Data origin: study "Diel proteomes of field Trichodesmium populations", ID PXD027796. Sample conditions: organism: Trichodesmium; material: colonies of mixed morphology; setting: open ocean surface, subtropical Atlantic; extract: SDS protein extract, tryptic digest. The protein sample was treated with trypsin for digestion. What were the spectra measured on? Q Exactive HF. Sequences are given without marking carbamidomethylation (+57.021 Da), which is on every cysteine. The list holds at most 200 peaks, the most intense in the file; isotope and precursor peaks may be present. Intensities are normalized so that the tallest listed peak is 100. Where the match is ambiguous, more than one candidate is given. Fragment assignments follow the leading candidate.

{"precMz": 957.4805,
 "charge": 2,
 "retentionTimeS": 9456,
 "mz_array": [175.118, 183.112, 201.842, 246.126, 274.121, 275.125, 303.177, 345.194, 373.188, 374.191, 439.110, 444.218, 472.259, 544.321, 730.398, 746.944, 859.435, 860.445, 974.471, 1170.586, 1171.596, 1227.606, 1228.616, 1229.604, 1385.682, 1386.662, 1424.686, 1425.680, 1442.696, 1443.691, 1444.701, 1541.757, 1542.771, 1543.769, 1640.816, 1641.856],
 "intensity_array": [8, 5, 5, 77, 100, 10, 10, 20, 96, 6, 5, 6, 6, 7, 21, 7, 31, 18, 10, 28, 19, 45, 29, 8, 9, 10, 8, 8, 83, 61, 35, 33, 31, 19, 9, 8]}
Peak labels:
- 175.118: y1
- 303.177: y3
- 544.321: y6
- 730.398: y7
- 859.435: y8
- 974.471: y9
- 1170.586: y11
- 1227.606: y12
- 1385.682: y14
- 1442.696: y15
- 1541.757: y16
- 1640.816: y17
- 274.121: b2
- 373.188: b3
- 472.259: b4
- 1424.686: y15-18
- 246.126: a2
- 345.194: a3
- 275.125: b2 isotope
- 374.191: b3 isotope
- 860.445: y8 isotope
- 1171.596: y11 isotope
- 1228.616: y12 isotope
- 1425.680: y15-18 isotope
- 1443.691: y15 isotope
- 1444.701: y15 2nd isotope
- 1542.771: y16 isotope
- 1543.769: y16 2nd isotope
Plausible peptides:
  CLVVGGTGPVDEWGIAGAR - 99%
Calculated monoisotopic mass: 1912.9465 Da
Share of listed intensity explained: 94%
Bond coverage: 12 of 18
Neutral mass: 1912.946 Da